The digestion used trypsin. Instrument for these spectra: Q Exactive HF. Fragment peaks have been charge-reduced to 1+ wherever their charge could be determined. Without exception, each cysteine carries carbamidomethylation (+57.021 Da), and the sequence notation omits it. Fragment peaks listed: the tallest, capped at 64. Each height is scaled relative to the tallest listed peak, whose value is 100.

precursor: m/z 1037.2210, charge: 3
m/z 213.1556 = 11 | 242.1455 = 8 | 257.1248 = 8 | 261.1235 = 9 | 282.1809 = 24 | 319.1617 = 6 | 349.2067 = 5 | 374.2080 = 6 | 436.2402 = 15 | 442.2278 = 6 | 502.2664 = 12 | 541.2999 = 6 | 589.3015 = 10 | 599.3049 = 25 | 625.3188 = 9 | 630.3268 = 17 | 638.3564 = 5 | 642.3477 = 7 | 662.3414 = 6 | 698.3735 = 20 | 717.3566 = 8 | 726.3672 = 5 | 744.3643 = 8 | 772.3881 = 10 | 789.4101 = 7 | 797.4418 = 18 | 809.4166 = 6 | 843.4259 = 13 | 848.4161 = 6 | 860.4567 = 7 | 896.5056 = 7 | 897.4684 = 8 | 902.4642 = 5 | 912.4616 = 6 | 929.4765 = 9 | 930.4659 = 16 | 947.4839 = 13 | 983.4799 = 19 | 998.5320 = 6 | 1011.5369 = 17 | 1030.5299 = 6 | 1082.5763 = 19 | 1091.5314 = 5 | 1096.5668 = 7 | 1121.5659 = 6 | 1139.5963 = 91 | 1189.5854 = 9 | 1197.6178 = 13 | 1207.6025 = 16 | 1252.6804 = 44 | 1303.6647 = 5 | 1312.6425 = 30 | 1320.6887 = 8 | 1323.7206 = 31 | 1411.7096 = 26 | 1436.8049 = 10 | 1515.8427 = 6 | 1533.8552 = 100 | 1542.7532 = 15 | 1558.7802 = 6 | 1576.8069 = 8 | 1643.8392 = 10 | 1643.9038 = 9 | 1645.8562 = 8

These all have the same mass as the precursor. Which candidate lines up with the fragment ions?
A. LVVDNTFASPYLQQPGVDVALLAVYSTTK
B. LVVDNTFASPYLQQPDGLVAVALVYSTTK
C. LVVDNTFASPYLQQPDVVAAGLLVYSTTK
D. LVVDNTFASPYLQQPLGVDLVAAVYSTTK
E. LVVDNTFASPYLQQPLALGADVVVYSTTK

LVVDNTFASPYLQQPLALGADVVVYSTTK, choice E.

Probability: 99%
Fragment annotation: 1533.8552 -> y15, 1139.5963 -> y11, 1252.6804 -> y12, 1323.7206 -> y13, 599.3049 -> y5, 282.1809 -> internal-PLA, 698.3735 -> y6, 1082.5763 -> y10, 797.4418 -> y7, 1011.5369 -> y9, 630.3268 -> internal-PYLQQ, 930.4659 -> b9-NH3, 1207.6025 -> b11, 436.2402 -> y4, 947.4839 -> b9, 843.4259 -> b8-NH3, 502.2664 -> internal-PYLQ, 772.3881 -> b7-NH3, 1436.8049 -> y14, 625.3188 -> b6-NH3, 1643.9038 -> y16-H2O, 1189.5854 -> b11-H2O, 929.4765 -> b9-H2O, 261.1235 -> internal-PY, 257.1248 -> internal-QQ, 1320.6887 -> b12, 1576.8069 -> b14, 642.3477 -> b6, 896.5056 -> y8, 789.4101 -> b7, 860.4567 -> b8, 374.2080 -> internal-PYL, 1558.7802 -> b14-H2O, 541.2999 -> b5, 1515.8427 -> y15-H2O, 1303.6647 -> b12-NH3, 349.2067 -> y3